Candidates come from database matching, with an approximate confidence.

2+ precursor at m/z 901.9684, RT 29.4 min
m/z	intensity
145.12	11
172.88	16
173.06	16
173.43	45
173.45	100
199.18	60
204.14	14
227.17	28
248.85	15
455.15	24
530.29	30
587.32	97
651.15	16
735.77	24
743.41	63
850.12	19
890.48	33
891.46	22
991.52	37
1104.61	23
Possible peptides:
1) LIENNDITFGVGPAGTGK	0.90
Molecular formula: C79H127N21O27
Calculated mass: 1801.9210 Da
Mass error: +0.7 ppm
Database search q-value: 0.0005
From protein: PhoH-like protein (CD630_24411, Q182C7)
Location: 122-139
Measured neutral mass: 1801.922 Da
Residues whose order the peaks leave open: E3-D6, G10-V11, P13-T16, G17-K18
Peak identities:
145.12	11	?
172.88	16	?
173.06	16	?
173.43	45	?
173.45	100	?
199.18	60	a2
204.14	14	y2
227.17	28	b2
248.85	15	?
455.15	24	?
530.29	30	y6
587.32	97	y7
651.15	16	?
735.77	24	?
743.41	63	y9
850.12	19	?
890.48	33	y10
891.46	22	?
991.52	37	y11
1104.61	23	y12

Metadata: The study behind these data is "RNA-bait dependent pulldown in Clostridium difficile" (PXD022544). Sample source (organism): Clostridioides difficile 630. The sample: strain: 630; material: cell lysate; extract: RNA-bait pull-down eluate (streptavidin beads). The digesting enzyme was trypsin. Instrument: Orbitrap Fusion, HCD.